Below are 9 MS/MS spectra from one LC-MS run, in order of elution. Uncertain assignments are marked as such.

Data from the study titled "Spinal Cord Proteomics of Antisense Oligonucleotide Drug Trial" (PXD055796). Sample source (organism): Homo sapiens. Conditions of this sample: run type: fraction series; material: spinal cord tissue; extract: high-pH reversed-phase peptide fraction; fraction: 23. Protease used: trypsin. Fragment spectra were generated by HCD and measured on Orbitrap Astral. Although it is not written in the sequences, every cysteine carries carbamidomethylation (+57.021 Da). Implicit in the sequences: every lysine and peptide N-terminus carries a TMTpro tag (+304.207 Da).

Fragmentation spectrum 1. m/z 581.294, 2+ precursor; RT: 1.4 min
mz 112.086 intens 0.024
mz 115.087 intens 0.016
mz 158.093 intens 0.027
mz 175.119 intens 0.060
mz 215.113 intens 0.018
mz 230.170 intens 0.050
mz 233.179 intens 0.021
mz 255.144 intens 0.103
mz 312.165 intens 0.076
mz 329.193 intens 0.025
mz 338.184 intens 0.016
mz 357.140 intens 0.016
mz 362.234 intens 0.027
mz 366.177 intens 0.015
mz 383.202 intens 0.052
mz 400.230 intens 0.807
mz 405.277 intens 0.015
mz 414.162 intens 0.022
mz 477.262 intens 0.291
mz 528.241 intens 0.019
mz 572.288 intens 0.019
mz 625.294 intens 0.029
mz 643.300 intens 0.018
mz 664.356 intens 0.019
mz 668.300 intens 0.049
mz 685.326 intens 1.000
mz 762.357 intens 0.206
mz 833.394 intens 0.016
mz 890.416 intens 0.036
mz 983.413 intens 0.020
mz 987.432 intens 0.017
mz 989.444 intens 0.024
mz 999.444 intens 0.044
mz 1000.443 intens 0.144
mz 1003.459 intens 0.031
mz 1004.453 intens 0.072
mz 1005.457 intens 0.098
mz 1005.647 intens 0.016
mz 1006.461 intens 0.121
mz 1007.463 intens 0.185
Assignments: 112.09 (imm R-NH3) | 158.09 (y1-NH3) | 175.12 (y1) | 255.14 (y2-NH3) | 312.17 (y3-NH3) | 329.19 (y3) | 357.14 (internal P(+15.99)GDA) | 362.23 (b1) | 383.20 (y4-NH3) | 400.23 (y4) | 414.16 (internal P(+15.99)GDAG) | 477.26 (b2) | 668.30 (y7-NH3) | 685.33 (y7) | 762.36 (b5) | 833.39 (b6) | 890.42 (b7)
Peptide: GDP(+15.99)GDAGPR
ID confidence: favoured

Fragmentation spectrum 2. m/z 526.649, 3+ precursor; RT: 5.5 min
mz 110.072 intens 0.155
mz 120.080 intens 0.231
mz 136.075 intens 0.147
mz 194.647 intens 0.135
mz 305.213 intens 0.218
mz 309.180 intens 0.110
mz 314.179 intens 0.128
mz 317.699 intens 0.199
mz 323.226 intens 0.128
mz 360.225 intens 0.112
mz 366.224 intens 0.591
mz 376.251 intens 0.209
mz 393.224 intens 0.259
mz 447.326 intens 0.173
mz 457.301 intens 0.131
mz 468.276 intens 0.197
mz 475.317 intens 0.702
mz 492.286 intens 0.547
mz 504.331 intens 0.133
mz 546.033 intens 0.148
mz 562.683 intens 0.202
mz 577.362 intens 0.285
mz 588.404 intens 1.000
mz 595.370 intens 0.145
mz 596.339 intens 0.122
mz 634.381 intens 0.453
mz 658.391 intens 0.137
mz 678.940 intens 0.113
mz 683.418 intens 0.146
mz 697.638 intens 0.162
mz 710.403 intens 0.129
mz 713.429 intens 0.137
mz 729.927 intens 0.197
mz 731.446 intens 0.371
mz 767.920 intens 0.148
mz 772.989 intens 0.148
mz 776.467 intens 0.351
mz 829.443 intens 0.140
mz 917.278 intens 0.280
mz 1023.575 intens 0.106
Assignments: 305.21 (cleaved tag) | 309.18 (y4-NH3²⁺) | 317.70 (y4²⁺) | 366.22 (y5²⁺) | 376.25 (b1) | 393.22 (y6-NH3²⁺) | 447.33 (a2) | 457.30 (b2-H2O) | 475.32 (b2) | 577.36 (y3) | 588.40 (b3) | 634.38 (y4) | 713.43 (y5-H2O) | 731.45 (y5) | 776.47 (b5)
Peptide: AVIMGAPGS(-18.01)GK
ID confidence: probable

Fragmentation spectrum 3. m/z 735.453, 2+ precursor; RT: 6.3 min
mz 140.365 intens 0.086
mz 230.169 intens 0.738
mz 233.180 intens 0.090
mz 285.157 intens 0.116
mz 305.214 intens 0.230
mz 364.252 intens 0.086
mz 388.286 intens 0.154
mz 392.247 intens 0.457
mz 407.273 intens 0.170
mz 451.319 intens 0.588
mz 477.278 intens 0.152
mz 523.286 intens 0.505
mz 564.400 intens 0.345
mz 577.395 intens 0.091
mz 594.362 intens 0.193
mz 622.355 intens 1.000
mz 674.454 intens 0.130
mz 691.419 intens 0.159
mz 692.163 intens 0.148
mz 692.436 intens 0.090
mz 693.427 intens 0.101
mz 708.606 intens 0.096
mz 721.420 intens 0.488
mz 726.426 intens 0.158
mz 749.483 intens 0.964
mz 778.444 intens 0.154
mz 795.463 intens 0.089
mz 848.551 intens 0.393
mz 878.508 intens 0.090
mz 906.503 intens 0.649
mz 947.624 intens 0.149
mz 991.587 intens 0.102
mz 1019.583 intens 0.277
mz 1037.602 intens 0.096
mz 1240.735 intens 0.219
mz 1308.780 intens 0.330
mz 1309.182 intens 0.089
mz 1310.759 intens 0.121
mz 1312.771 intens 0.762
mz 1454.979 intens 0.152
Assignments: 285.16 (internal VGQ) | 305.21 (cleaved tag) | 364.25 (a1) | 392.25 (b1) | 451.32 (y1) | 523.29 (b2) | 564.40 (y2) | 594.36 (a3) | 622.36 (b3) | 674.45 (y3-H2O) | 693.43 (a4) | 721.42 (b4) | 749.48 (y4) | 778.44 (b5) | 848.55 (y5) | 878.51 (a6) | 906.50 (b6) | 947.62 (y6) | 991.59 (a7) | 1019.58 (b7)
Peptide: SMVVGQLK
ID confidence: secure

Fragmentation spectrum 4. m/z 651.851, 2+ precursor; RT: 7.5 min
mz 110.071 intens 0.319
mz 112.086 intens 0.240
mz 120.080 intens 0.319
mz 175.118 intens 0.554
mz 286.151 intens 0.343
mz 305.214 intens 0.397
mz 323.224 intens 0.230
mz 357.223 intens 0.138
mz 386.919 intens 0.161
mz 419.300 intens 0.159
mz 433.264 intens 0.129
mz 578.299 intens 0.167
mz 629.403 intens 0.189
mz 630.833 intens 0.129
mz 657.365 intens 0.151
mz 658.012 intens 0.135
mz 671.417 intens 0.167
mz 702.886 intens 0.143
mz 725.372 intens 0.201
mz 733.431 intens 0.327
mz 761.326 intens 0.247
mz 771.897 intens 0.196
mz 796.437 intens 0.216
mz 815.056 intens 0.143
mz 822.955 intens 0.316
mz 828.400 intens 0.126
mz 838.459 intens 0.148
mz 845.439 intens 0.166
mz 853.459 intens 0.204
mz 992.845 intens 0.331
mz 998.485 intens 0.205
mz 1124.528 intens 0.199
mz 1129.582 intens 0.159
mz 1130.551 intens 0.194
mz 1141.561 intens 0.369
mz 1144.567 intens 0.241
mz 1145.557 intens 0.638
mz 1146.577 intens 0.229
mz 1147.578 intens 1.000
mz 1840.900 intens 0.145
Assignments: 112.09 (imm R-NH3) | 120.08 (imm F) | 175.12 (y1) | 286.15 (y2-NH3) | 305.21 (cleaved tag) | 578.30 (y5) | 725.37 (y6) | 796.44 (b4) | 838.46 (y7) | 853.46 (b5)
Peptide: CLFAGFQR
ID confidence: secure

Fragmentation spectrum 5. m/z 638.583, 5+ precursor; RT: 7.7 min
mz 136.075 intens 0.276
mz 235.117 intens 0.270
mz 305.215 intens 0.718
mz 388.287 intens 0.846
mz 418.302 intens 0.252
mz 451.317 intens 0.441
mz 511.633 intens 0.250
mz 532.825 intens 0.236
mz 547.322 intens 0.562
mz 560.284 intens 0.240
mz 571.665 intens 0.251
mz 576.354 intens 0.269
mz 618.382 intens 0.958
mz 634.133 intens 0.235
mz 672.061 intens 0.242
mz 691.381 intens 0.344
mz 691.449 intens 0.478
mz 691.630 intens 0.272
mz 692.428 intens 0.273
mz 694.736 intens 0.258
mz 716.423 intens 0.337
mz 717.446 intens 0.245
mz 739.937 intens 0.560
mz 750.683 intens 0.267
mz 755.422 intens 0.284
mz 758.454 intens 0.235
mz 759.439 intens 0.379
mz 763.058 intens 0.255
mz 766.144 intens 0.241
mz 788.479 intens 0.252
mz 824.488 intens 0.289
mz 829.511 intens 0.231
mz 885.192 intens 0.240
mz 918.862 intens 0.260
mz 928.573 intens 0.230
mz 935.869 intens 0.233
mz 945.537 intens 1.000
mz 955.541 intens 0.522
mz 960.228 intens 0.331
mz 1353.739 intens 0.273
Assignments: 136.08 (imm Y) | 305.22 (cleaved tag) | 418.30 (b1) | 451.32 (y1) | 571.67 (b10³⁺) | 618.38 (b3) | 717.45 (b4) | 739.94 (b8²⁺) | 788.48 (b5) | 945.54 (y5)
Peptide: LEAVAEEKPHVKPYFSK
ID confidence: secure

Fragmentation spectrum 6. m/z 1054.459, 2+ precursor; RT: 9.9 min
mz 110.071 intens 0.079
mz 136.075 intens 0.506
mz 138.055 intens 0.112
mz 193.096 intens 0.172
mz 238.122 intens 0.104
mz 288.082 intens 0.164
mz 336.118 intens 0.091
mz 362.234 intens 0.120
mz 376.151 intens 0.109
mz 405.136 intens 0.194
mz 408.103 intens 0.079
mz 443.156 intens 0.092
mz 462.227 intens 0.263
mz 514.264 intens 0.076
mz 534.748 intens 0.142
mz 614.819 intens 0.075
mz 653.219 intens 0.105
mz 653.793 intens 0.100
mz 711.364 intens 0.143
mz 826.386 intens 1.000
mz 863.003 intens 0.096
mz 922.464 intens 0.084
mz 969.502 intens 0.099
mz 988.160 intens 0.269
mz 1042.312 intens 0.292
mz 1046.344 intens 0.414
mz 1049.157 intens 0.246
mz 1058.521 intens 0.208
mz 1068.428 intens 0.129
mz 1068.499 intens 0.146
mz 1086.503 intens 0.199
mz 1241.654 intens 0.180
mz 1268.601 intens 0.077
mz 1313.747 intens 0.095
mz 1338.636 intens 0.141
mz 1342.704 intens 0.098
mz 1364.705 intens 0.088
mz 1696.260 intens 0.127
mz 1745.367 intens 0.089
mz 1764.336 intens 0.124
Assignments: 136.08 (imm Y) | 288.08 (internal DDG) | 336.12 (internal GYD) | 362.23 (b1) | 376.15 (internal DPY) | 711.36 (b4) | 826.39 (b5) | 1068.50 (b7-H2O) | 1086.50 (b7)
Peptide: GGYEDPYYGYDDGYAV
ID confidence: favoured

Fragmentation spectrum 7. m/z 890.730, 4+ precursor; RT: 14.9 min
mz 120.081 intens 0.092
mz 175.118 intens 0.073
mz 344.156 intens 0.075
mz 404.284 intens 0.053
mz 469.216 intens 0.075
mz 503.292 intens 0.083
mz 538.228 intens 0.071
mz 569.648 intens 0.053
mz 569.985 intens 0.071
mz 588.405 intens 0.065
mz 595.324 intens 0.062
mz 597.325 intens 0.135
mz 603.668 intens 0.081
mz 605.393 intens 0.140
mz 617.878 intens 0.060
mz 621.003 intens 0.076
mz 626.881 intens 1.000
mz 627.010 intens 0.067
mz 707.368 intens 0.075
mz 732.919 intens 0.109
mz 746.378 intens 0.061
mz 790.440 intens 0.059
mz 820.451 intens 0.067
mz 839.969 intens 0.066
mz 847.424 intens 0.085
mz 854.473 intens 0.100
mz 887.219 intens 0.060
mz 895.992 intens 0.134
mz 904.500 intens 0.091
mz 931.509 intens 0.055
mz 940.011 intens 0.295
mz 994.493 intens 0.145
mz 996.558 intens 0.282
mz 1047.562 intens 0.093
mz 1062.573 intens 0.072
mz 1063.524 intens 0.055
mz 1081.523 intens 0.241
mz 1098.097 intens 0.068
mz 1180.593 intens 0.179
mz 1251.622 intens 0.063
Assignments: 120.08 (imm F) | 175.12 (y1) | 344.16 (internal NQT) | 503.29 (y4) | 617.88 (b5-H2O²⁺) | 626.88 (b5²⁺) | 707.37 (b3) | 732.92 (b7²⁺) | 746.38 (y6) | 820.45 (b4) | 847.42 (y7) | 904.50 (b10²⁺) | 940.01 (b11²⁺) | 994.49 (y8) | 996.56 (b12²⁺) | 1081.52 (y9) | 1180.59 (y10) | 1251.62 (y11)
Peptide: CLELKPDNQTALMALAVSFTNESLQR as its M+2 isotope
ID confidence: secure

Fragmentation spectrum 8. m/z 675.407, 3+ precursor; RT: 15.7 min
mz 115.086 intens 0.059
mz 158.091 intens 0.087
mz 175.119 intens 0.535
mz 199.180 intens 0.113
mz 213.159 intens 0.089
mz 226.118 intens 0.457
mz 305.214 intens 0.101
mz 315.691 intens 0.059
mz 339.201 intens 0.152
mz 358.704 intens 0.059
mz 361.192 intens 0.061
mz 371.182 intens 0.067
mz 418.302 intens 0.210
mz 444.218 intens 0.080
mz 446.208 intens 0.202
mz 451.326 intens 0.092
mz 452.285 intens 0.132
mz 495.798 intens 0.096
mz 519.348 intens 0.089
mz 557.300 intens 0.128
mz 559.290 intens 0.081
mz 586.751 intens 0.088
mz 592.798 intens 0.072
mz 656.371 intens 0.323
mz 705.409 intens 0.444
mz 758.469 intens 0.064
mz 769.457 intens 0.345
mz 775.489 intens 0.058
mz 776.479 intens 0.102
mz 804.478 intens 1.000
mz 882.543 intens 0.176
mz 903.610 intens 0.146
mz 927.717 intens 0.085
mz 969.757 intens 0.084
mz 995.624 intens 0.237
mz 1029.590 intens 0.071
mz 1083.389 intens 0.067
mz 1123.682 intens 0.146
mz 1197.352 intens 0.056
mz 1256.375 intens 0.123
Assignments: 158.09 (y1-NH3) | 175.12 (y1) | 213.16 (internal IV) | 226.12 (internal PQ) | 305.21 (cleaved tag) | 339.20 (internal PQL) | 418.30 (b1) | 444.22 (y4) | 452.29 (internal PQLL) | 519.35 (b2) | 557.30 (y5) | 656.37 (y6) | 705.41 (b4) | 769.46 (y7) | 776.48 (a5) | 804.48 (b5) | 882.54 (y8) | 995.62 (y9) | 1029.59 (b7) | 1123.68 (y10)
Peptide: ITEGVPQLLIVLT(-18.01)ADR
ID confidence: uncertain
Other candidates: ITEGVPQLLIVLTAD(-18.01)R (outside chance)
The site of the modification is ambiguous.

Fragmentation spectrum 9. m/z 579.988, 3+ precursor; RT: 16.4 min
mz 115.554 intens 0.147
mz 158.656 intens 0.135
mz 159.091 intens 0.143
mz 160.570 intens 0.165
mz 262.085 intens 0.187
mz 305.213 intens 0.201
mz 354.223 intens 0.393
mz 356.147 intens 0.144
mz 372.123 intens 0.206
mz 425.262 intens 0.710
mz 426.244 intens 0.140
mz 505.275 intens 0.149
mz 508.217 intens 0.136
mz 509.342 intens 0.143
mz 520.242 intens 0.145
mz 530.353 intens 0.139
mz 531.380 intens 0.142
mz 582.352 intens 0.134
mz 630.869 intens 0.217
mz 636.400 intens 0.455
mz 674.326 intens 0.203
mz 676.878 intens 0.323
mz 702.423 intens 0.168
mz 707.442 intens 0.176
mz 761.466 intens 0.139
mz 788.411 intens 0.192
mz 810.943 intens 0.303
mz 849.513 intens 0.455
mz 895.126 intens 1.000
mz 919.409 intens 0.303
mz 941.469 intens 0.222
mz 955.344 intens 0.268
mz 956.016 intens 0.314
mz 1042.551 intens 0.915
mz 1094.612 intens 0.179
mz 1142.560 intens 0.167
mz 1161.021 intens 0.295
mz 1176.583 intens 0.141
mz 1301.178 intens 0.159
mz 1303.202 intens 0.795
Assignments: 305.21 (cleaved tag) | 520.24 (y4) | 636.40 (b3) | 707.44 (b4) | 849.51 (b6)
Peptide: AFLAAALAQGLCEV
ID confidence: favoured